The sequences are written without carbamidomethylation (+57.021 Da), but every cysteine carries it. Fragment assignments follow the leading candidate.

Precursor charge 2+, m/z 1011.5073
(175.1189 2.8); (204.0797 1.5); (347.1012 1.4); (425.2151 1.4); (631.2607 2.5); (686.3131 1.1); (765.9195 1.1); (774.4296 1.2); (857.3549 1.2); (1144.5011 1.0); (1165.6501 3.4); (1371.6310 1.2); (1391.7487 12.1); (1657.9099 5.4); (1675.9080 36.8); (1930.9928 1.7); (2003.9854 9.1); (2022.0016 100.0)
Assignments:
| m/z | ion |
|---|---|
| 175.1189 | y1 |
| 425.2151 | y3 |
| 1165.6501 | y10 |
| 1391.7487 | y12 |
| 774.4296 | y13(2+) |
| 1675.9080 | y14 |
| 347.1012 | b3 |
| 631.2607 | b5 |
| 857.3549 | b7 |
| 1144.5011 | b10 |
| 1371.6310 | b12 |
| 686.3131 | b12(2+) |
| 765.9195 | y13-NH3(2+) |
| 1657.9099 | y14-H2O |
| 204.0797 | a2 |
| 2022.0016 | precursor |
Leading candidate: CADQRPESSLLNLISYR
Assignment confidence: 99%
Competing matches: none in contention
Elemental formula: C85H140N26O29S
Monoisotopic mass: 2021.0000 Da
Mass error: +0.0 ppm
Intensity explained: 94%
Cleavages seen: 8 of 16
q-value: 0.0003

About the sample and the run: Digestion was done with trypsin. The peptides were measured on Orbitrap Fusion Lumos.